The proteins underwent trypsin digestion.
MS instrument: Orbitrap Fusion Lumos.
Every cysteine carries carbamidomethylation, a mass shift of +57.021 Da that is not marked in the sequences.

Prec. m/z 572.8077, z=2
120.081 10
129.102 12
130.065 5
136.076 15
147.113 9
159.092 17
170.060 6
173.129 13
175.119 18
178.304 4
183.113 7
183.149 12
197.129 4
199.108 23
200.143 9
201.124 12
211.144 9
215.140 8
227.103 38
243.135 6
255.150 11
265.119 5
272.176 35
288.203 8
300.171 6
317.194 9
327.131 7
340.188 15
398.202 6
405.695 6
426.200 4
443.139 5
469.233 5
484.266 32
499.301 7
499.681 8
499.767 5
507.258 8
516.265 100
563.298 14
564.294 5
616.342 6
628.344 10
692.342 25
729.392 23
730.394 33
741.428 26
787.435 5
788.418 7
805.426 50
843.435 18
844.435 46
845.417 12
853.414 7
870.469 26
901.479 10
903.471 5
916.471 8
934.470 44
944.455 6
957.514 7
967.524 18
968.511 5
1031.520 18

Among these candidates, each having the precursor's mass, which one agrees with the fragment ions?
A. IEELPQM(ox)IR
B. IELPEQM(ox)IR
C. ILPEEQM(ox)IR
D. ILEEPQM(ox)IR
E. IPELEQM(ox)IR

E. How many b and y ions match? 6 for A, 7 for B, 6 for C, 5 for D and 10 for E.

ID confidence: 99%
Interpreted peaks:
516.27: y8++
805.43: y6
934.47: y7
484.27: y8-CH4SO++
870.47: y7-CH4SO
741.43: y6-CH4SO
692.34: y5
175.12: y1
1031.52: y8
967.52: y8-CH4SO
340.19: b3
563.30: y4
183.15: a2
628.34: y5-CH4SO
211.14: b2
507.26: y8-H2O++
288.20: y2
499.30: y4-CH4SO
469.23: PELE internal
564.29: precursor-NH3++